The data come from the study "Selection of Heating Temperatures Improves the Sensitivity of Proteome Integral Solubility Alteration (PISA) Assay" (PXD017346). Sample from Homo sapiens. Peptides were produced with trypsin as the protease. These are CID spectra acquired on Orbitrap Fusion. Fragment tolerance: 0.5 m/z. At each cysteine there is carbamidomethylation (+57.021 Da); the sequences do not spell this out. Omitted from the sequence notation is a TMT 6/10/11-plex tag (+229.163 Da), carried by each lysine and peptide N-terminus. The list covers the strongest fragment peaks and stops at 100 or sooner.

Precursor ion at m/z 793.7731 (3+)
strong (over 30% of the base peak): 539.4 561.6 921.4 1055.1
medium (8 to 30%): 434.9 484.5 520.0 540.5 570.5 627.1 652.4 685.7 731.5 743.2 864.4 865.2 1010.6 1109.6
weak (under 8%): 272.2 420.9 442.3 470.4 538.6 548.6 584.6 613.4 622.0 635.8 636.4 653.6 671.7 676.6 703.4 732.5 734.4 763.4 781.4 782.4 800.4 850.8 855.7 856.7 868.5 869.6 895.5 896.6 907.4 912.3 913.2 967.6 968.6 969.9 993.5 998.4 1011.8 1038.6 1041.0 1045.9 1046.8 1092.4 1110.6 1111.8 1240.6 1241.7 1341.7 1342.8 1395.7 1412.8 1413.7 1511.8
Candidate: LLQFHVATMVDNELPGLPR
Reliability: 0.99
Other contenders: none
Modifications: only the fixed ones; Elemental formula: C105[13C]4H176N27[15N]O29S; Intensity explained: 73%; Bonds covered: 12 of 18; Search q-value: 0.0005; Taxon: Homo sapiens; Neutral mass: 2378.297 Da; Order not fixed by the main ion series: L1-F4, P15-L17, P18-R19
Assigned peaks:
921.4 → b14++
539.4 → y5
561.6 → b8-H2O++
864.4 → b13++
434.9 → b5++
743.2 → b11++
685.7 → b10++
627.1 → b9-H2O++
484.5 → b6++
520.0 → b7++
570.5 → b8++
1010.6 → y9
540.5 → y5 isotope
1109.6 → y10
652.4 → y6
731.5 → b4
1011.8 → y9 isotope
272.2 → y2
895.5 → y8
1110.6 → y10 isotope
1412.8 → y13
1341.7 → y12
1240.6 → y11
868.5 → b5
653.6 → y6 isotope
1342.8 → y12 isotope
896.6 → y8 isotope
1413.7 → y13 isotope
967.6 → b6
732.5 → b4 isotope
1241.7 → y11 isotope
781.4 → y7
1038.6 → b7
869.6 → b5 isotope
1511.8 → y14
968.6 → b6 isotope